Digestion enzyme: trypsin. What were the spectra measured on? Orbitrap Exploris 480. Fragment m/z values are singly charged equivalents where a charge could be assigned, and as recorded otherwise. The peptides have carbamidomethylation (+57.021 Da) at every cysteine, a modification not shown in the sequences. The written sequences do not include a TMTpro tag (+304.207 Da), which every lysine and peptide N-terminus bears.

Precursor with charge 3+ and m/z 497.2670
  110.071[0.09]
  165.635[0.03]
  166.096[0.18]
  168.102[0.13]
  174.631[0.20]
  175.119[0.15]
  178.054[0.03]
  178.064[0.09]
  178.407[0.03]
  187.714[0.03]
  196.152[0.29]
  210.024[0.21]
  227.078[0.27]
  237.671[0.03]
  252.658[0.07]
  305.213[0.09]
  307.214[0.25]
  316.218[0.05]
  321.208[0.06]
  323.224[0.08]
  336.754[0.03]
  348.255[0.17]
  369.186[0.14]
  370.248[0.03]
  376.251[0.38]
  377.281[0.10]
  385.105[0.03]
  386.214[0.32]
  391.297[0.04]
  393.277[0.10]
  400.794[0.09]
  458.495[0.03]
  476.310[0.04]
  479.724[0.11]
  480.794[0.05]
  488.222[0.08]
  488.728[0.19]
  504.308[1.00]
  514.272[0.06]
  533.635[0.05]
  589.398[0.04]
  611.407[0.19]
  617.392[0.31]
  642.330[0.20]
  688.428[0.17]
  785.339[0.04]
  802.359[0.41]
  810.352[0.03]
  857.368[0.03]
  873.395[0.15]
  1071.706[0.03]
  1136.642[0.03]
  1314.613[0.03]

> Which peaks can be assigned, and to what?
175.119: y1, 386.214: y3, 514.272: y4, 642.330: y5, 802.359: y6, 873.395: y7, 376.251: b1, 504.308: b2, 617.392: b3, 688.428: b4, 369.186: y3-NH3, 785.339: y6-NH3, 348.255: a1, 476.310: a2, 589.398: a3, 305.213: tag ion

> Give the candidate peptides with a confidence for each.
AQIACQQPNR
Reliability: confident, 99%
Other possibilities: -

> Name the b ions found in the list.
b1, b2, b3 and b4.